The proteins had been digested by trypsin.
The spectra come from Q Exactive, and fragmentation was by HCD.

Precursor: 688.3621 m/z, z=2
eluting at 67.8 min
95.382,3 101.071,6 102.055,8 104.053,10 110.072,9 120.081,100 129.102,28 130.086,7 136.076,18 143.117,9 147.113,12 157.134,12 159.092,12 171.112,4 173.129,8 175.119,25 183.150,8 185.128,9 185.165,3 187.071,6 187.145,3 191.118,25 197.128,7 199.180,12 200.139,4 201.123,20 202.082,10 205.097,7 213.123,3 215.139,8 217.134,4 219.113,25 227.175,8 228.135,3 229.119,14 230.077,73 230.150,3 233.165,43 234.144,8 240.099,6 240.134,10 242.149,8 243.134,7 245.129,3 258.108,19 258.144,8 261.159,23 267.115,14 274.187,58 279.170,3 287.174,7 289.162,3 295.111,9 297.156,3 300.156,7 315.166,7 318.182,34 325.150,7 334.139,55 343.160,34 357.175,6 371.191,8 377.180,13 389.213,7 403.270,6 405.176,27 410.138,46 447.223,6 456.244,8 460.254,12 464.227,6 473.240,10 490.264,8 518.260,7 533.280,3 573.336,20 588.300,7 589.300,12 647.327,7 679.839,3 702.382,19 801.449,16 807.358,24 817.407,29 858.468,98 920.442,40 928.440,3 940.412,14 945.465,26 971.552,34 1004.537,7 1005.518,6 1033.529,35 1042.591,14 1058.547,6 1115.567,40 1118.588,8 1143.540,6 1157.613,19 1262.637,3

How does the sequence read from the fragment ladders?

The 2+ precursor at m/z 688.3621 corresponds to a neutral mass of 1374.710 Da.

Reading from the C-terminal end, the y series starts at water plus a proton (19.018):
y1 175.119: +156.101 = R
y2 274.187: +99.068 = V
y3 389.213: +115.026 = D
y4 460.254: +71.041 = A
y5 573.336: +113.082 = L/I
y7 801.449: +228.113 = a gap that could be D + L/I, or E + V, or M + P
y8 858.468: +57.019 = G
y9 971.552: +113.084 = L/I
y10 1042.591: +71.039 = A
y11 1157.613: +115.022 = D
Step from the last y ion to MH+: 218.10 = a gap that could be A + F

b ions in order from the N-terminus, measured from a proton (1.007):
b2 219.113: +218.106 = a gap that could be A + F
b3 334.139: +115.026 = D
b4 405.176: +71.037 = A
b5 518.260: +113.084 = L/I

What the steps support is [gap 218.106]DALG[gap 228.113]LADVR; they leave the rest open. L = Leu or Ile.

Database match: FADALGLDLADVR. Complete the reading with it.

218.106 Da is FA, whose residues add up to 218.106.
228.113 Da is LD, whose residues add up to 228.111.
Calculated mass 1374.714 Da; observed 1374.710 Da.

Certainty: firm
Fragment matches:
m/z 120.081: imm. F
m/z 175.119: y1
m/z 191.118: a2
m/z 219.113: b2
m/z 242.149: int. ALG
m/z 258.108: int. ADA
m/z 274.187: y2
m/z 300.156: int. DAL
m/z 334.139: b3
m/z 357.175: int. DALG
m/z 371.191: int. ADAL
m/z 377.180: a4
m/z 389.213: y3
m/z 405.176: b4
m/z 460.254: y4
m/z 490.264: a5
m/z 518.260: b5
m/z 573.336: y5
m/z 801.449: y7
m/z 858.468: y8
m/z 971.552: y9
m/z 1042.591: y10
m/z 1157.613: y11